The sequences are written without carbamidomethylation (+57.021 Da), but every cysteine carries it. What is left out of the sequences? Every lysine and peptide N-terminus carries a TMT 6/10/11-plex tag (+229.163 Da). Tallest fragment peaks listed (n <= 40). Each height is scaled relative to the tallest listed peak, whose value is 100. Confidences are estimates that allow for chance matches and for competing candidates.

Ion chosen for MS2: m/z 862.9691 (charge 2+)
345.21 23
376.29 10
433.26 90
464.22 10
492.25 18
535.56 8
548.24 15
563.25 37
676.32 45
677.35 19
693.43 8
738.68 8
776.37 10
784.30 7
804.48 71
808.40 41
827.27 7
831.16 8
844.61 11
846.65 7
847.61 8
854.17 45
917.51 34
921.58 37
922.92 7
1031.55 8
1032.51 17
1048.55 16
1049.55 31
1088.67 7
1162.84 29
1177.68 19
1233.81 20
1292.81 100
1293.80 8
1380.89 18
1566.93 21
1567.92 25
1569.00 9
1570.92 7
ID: DFALQLMEDGK (confidence 99%)
PTMs: only the fixed ones; Precursor error: +0.9 ppm; Bond coverage: 10 of 10; Protein match: Guanylate-binding protein 2 (PAPYR_4649, A0ABQ8ULM7); Protein's organism: Paratrimastix pyriformis
Fragment assignments: b1 345.21 | y1 376.29 | y2 433.26 | a2 464.22 | b2 492.25 | y3 548.24 | b3 563.25 | b4 676.32 | y4 677.35 | b5 804.48 | y5 808.40 | precursor-H2O++ 854.17 | b6 917.51 | y6 921.58 | b7-NH3 or y7-H2O 1031.55 | y7-NH3 1032.51 | b7 1048.55 | y7 1049.55 | b8 1177.68 | y9 1233.81 | b9 1292.81 | b9 13C 1293.80 | y10 1380.89

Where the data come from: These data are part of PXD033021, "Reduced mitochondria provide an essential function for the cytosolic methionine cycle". The origin of the sample is Paratrimastix pyriformis. Conditions of this sample: material: cells; tmt channels: differential centrifugation subcellular fractions (LOPIT). Enzyme: trypsin. Spectra from Orbitrap Fusion, fragmentation method CID. MS2 resolution: low (0.5 m/z tolerance).